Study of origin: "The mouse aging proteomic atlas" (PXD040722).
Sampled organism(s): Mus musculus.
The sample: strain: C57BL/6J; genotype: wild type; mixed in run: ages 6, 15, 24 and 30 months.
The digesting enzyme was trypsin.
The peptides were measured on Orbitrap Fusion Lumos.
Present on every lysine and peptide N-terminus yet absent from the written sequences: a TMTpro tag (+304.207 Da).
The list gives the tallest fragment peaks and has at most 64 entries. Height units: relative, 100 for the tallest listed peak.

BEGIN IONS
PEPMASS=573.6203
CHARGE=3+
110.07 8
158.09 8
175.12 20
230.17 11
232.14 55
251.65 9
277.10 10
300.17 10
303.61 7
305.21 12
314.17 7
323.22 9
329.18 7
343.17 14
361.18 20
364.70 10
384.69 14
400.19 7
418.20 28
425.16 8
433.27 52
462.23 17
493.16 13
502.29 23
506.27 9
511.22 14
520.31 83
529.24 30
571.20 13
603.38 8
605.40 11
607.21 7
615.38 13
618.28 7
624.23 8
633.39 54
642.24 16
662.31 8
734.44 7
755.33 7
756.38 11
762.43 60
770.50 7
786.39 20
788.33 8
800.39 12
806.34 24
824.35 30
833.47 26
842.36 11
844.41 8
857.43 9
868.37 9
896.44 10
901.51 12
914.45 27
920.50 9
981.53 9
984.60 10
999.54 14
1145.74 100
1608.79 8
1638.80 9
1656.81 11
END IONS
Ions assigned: 175.12: y1; 232.14: y2; 361.18: y3; 462.23: y4; 433.27: b1; 520.31: b2; 633.39: b3; 762.43: b4; 833.47: b5; 920.50: b6; 158.09: y1-NH3; 343.17: y3-H2O; 868.37: y8-H2O; 502.29: b2-H2O; 615.38: b3-H2O; 605.40: a3; 734.44: a4; 314.17: internal LEA; 425.16: internal SLAE[+23.9581]; 305.21: intact tag
Putative peptide: QSLEASLAETEGR with an aluminium ion in place of three protons (+23.958 Da); the site is not settled [90%]